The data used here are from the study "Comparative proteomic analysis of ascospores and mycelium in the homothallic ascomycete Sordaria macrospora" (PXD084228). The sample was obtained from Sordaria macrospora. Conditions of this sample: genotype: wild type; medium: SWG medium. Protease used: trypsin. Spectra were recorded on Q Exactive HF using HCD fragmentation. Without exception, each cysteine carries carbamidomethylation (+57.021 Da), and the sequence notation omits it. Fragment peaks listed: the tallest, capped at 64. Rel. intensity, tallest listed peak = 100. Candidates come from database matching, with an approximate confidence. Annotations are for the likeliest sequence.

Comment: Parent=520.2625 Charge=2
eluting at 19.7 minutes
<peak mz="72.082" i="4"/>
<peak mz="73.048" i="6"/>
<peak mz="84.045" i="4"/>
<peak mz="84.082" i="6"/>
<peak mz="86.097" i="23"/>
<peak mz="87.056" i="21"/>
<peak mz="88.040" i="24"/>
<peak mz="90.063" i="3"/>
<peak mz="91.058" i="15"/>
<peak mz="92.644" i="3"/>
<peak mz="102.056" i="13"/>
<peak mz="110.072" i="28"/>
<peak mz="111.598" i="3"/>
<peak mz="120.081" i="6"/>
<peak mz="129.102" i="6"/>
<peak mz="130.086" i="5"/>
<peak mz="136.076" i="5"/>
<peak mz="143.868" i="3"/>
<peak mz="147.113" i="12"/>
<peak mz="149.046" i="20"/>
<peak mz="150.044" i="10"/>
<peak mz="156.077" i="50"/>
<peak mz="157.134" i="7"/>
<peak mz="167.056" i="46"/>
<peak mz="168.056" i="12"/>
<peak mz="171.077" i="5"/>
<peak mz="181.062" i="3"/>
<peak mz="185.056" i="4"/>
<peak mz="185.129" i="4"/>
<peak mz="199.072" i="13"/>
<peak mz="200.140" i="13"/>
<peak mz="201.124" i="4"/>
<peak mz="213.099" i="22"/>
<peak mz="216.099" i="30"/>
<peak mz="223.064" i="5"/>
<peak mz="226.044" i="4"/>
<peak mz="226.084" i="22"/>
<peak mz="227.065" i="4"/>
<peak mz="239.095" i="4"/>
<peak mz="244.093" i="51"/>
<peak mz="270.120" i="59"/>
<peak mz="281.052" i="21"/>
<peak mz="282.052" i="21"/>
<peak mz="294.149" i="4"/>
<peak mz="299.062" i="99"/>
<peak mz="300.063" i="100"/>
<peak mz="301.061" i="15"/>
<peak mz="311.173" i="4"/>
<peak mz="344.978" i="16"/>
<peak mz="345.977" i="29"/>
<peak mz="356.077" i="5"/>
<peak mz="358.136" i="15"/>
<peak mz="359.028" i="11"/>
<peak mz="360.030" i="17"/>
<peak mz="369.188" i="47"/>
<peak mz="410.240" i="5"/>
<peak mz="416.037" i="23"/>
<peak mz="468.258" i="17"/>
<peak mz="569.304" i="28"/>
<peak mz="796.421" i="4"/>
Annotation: 270.120 = y3, 244.093 = b2, 156.077 = y1, 369.188 = y4, 216.099 = a2, 569.304 = y6, 110.072 = imm H, 86.097 = imm L/I, 213.099 = y2, 226.084 = b2-H2O, 87.056 = a1, 468.258 = y5, 358.136 = b3, 102.056 = imm E, 227.065 = b2-NH3, 72.082 = imm V, 84.045 = imm E-H2O, 201.124 = int(TV)
Best match: NENITVVGGH [99%]
Calculated mass: 1038.5094 Da
Error: +1.0 ppm
Cleavages seen: 8 of 9
Organism: Sordaria macrospora
Peptide ends: one end was not made by the enzyme